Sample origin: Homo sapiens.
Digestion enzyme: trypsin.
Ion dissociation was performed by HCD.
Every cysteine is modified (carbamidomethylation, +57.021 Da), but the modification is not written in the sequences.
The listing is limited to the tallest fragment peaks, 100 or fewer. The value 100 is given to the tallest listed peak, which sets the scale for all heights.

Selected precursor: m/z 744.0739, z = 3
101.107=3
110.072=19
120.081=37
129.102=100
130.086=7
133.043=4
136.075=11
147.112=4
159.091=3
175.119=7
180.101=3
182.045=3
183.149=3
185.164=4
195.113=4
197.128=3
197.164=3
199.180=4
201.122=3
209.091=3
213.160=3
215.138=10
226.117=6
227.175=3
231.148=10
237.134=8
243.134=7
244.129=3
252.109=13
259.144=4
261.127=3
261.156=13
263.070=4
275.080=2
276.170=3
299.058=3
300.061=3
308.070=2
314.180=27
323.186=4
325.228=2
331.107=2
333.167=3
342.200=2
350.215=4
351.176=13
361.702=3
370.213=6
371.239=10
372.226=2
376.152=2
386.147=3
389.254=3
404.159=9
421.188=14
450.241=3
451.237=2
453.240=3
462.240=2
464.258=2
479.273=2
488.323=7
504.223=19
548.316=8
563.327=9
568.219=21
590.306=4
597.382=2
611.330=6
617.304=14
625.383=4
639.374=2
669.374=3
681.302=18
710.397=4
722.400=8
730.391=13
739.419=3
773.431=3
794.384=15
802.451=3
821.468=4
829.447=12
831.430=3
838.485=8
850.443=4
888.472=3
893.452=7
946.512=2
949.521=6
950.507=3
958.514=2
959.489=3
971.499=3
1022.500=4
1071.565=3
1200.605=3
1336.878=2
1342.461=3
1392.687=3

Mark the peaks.
- 147.112: y1+ +K
- 261.156: y2+ +N
- 421.188: y3+ +C
- 568.219: y4+ +M[+15.9949]
- 681.302: y5+ +L
- 794.384: y6+ +L
- 893.452: y7+ +V
- 1022.500: y8+ +E
- 276.170: b2+ +KF
- 389.254: b3+ +L
- 488.323: b4+ +V
- 625.383: b5+ +H
- 739.419: b6+ +N
- 370.213: b6++
- 838.485: b7+ +V
- 548.316: b9++ +KE
- 669.374: b11++ +LE
- 129.102: y1-H2O+
- 130.086: y1-NH3+
- 244.129: y2-NH3+
- 404.159: y3-NH3+
- 504.223: y4-CH4SO+
- 617.304: y5-CH4SO+
- 730.391: y6-CH4SO+
- 259.144: b2-NH3+
- 371.239: b3-H2O+
- 372.226: b3-NH3+
- 722.400: b6-NH3+
- 361.702: b6-NH3++
- 821.468: b7-NH3+
- 710.397: b12-NH3++
- 101.107: a1+
- 597.382: a5+
- 342.200: internal LEV
- 350.215: internal LVH
- 351.176: internal VHN
- 450.241: internal VHNV
- 464.258: internal LVHN
- 479.273: internal HNVK
- 110.072: imm. H
- 120.081: imm. F
- 133.043: imm. C(cam)

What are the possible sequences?
1. KFLVHNVKELEVLLM[+15.9949]CNK, high

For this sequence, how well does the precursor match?
The computed m/z is 744.0744; the error is therefore -0.7 ppm.

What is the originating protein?
Large ribosomal subunit protein eL32 (RPL32, P62910), residues 76 to 93.

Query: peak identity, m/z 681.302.
The ion observed at m/z 681.302 is y5+. It represents the last 5 residues (LMCNK), charge 1+.